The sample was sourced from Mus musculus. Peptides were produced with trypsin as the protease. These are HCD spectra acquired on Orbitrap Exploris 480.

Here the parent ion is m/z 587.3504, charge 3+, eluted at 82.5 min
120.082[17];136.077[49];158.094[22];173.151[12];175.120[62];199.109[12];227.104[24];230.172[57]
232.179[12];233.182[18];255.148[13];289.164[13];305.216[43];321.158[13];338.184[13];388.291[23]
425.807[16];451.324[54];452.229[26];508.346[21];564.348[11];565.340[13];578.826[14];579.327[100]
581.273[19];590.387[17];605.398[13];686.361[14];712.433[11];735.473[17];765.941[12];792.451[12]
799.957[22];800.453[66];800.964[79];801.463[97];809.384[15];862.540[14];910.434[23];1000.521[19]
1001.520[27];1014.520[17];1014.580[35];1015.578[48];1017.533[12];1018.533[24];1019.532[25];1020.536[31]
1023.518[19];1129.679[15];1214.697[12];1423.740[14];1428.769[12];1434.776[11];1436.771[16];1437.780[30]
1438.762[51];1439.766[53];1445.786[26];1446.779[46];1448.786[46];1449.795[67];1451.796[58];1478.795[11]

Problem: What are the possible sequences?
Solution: [+304.2071]-K[+304.2071]LTVEENYR
ID confidence: very high, 99%

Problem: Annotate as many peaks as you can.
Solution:
136.077 → imm(Y)
158.094 → y1-NH3
175.120 → y1
305.216 → cleaved tag
321.158 → y2-NH3
338.184 → y2
425.807 → b2++
452.229 → y3
581.273 → y4
590.387 → b5++
809.384 → y6
910.434 → y7
1023.518 → y8

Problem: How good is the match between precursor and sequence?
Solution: The calculated m/z comes out at 587.3448, for an error of +9.6 ppm.

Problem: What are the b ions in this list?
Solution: b2 and b5.

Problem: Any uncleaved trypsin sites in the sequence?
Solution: Cleavage did not occur after K1; the total is 1.